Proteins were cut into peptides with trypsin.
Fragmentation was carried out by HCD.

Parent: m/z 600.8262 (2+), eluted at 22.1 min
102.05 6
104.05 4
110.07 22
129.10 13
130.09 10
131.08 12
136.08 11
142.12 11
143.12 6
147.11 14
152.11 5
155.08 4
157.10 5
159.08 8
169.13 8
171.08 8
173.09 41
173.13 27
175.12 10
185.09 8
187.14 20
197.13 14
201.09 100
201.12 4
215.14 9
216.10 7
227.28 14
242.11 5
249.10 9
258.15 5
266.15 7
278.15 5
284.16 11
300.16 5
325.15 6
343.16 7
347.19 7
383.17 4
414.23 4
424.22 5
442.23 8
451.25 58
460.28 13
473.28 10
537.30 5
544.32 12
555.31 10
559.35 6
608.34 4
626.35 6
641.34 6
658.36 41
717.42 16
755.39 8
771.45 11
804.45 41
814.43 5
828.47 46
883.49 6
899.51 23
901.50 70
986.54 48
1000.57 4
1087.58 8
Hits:
* AEVPSGTVLAEK (confident)
Molecular formula: C52H89N13O19
Theoretical neutral mass: 1199.6398 Da
Precursor error: -1.6 ppm
Share of listed intensity explained: 57%
Backbone bonds with an ion: 8 of 11
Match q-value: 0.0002
Observed mass: 1199.638 Da
Specificity: one end was not made by the enzyme
Order not fixed by the main ion series: A1-E2, G6-T7, A10-E11
What each peak is: 102.05 -> immonium E | 129.10 -> y1-H2O | 130.09 -> y1-NH3 | 131.08 -> int GT-CO | 147.11 -> y1 | 157.10 -> int PS-CO | 159.08 -> int GT | 169.13 -> int VP-CO | 173.09 -> a2 | 173.13 -> int TV-CO | 185.09 -> int PS | 197.13 -> int VP | 201.09 -> b2 | 201.12 -> int TV | 242.11 -> int PSG | 258.15 -> y2-H2O | 266.15 -> int VPS-H2O | 284.16 -> int VPS | 300.16 -> b3 | 343.16 -> int PSGT | 347.19 -> y3 | 451.25 -> y9(2+) | 460.28 -> y4 | 555.31 -> int PSGTVL | 559.35 -> y5 | 717.42 -> y7 | 804.45 -> y8 | 883.49 -> y9-H2O | 901.50 -> y9 | 1000.57 -> y10